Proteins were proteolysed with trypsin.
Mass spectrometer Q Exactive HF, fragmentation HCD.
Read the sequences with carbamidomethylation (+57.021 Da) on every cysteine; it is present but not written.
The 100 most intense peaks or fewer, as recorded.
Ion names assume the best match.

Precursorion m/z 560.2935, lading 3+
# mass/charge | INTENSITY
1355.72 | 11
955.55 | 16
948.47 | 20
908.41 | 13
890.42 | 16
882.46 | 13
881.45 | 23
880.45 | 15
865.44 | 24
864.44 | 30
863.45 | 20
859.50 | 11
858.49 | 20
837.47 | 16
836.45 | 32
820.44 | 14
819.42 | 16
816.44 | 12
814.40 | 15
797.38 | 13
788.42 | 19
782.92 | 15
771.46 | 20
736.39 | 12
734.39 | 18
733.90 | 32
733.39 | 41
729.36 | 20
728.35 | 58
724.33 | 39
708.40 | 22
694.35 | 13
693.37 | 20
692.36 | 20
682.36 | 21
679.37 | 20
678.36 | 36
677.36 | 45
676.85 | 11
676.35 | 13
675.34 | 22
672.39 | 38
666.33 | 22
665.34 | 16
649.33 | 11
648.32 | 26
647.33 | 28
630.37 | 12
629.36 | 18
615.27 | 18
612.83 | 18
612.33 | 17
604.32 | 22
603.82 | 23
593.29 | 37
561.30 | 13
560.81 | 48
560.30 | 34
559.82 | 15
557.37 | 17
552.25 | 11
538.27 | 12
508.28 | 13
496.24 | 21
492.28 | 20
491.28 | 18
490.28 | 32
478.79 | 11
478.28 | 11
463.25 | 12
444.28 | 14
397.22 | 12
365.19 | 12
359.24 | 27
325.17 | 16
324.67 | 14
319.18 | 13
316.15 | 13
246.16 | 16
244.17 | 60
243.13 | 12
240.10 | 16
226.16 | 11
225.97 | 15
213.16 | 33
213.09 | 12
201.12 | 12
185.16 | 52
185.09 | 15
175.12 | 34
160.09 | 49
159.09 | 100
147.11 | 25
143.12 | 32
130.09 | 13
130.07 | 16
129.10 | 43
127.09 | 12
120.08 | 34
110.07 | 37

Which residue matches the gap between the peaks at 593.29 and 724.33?
The distance between the peaks is 131.04, which fits the residue mass of methionine (M), 131.04.

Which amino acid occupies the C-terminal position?
K = lysine.

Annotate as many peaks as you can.
147.11 (y1 +K), 244.17 (y2 +P), 444.28 (y4 +SL), 557.37 (y5 +I), 672.39 (y6 +D), 771.46 (y7 +V), 858.49 (y8 +S), 955.55 (y9 +P), 478.28 (y9(2+)), 593.29 (b5), 724.33 (b6 +M), 908.41 (b8 +PS), 129.10 (y1-H2O), 130.09 (y1-NH3), 226.16 (y2-H2O), 316.15 (int(DIS)), 496.24 (int(HLNM)), 110.07 (imm. H), 859.50 (y8 isotope)

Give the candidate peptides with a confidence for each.
MPHLNMPSVDISLPK, secure, 99%

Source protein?
DUF4097 domain-containing protein (F2P81_016932, A0A6A4SGA5), residues 2345 to 2359 (not unique: other genes encoding it, 2).

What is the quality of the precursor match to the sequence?
The expected m/z is 560.2934, making the error +0.3 ppm.

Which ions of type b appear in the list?
b5, b6 and b8.